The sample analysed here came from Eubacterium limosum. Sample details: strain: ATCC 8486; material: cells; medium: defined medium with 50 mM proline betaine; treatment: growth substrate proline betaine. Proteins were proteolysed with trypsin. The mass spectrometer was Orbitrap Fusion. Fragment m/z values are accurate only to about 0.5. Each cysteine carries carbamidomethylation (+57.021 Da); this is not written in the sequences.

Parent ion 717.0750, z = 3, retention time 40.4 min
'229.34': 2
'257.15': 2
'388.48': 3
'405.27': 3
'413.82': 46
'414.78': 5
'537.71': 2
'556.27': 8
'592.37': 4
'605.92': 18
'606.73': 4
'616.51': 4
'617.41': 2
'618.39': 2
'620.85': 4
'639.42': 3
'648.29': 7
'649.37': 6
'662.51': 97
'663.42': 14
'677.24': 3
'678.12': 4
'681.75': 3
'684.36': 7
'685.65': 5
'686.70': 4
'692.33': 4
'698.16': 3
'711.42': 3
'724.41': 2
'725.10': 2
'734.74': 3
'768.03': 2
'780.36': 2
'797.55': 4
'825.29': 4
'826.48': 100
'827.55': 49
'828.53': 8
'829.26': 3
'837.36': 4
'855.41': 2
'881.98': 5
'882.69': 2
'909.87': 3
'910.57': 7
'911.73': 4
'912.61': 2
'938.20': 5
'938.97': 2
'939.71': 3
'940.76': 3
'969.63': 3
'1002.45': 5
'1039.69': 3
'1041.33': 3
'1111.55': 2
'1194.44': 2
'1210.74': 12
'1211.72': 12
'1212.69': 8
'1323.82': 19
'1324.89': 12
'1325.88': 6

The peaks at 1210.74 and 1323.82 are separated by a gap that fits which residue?
Taking the difference yields 113.08, in agreement with leucine or isoleucine (L/I), residue mass 113.08.

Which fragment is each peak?
| m/z | ion |
|---|---|
| 826.48 | y7 |
| 662.51 | b13++ |
| 827.55 | y7 isotope |
| 413.82 | y7++ |
| 1323.82 | b13 |
| 605.92 | b12++ |
| 1210.74 | b12 |
| 1324.89 | b13 isotope |
| 556.27 | y11++ |
| 684.36 | b6 |
| 910.57 | b8 |
| 938.20 | b18++ |
| 616.51 | y5 |
| 797.55 | b7 |
| 1039.69 | b9 |
| 939.71 | y8 |
| 388.48 | y3 |
| 780.36 | b7-NH3 |
| 617.41 | y5 isotope |

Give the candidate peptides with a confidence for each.
VEVENLLLEGGGIPLDILQK (99%)